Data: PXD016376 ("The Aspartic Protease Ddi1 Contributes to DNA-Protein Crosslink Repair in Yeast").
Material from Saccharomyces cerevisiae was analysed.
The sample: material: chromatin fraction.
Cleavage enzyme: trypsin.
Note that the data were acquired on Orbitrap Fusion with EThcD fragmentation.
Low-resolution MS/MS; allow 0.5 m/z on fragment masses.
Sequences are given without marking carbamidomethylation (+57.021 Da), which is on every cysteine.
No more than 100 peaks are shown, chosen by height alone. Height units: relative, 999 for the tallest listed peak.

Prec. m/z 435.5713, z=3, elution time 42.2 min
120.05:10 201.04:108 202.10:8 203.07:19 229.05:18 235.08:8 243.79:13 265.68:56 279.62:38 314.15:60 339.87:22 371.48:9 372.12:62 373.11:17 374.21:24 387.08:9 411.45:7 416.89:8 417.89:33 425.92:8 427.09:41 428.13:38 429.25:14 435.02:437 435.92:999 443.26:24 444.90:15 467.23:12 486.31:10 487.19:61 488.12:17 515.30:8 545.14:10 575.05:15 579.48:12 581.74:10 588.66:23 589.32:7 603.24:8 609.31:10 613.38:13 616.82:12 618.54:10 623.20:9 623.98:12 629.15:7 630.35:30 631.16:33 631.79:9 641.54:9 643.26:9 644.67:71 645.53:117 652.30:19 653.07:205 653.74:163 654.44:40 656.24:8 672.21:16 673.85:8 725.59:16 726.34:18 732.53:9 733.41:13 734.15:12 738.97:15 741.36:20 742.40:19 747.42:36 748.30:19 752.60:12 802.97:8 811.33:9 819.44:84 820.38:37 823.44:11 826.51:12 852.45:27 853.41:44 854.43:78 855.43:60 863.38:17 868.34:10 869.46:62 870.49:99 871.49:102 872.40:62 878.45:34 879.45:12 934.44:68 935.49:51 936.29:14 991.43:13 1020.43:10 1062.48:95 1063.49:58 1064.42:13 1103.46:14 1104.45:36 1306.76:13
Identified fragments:
  120.05 imm F
  203.07 c2
  314.15 b3
  372.12 z3
  374.21 y6++
  487.19 z4
  672.21 c6
  747.42 y6
  819.44 c7
  878.45 z7
  934.44 c8
  991.43 y8
  1062.48 c9
  1103.46 z9
Peptide call: KGQPFPFDQLK
How sure: firm
Competing matches: nothing close
Modified residues: none
Molecular formula: C62H93N15O16
Theoretical neutral mass: 1303.6925 Da
Error: -0.3 ppm
Explained intensity: 13%
Source protein: Glutathione peroxidase-like peroxiredoxin HYR1 (HYR1, P40581)
Protein's organism: Saccharomyces cerevisiae
Observed mass: 1303.692 Da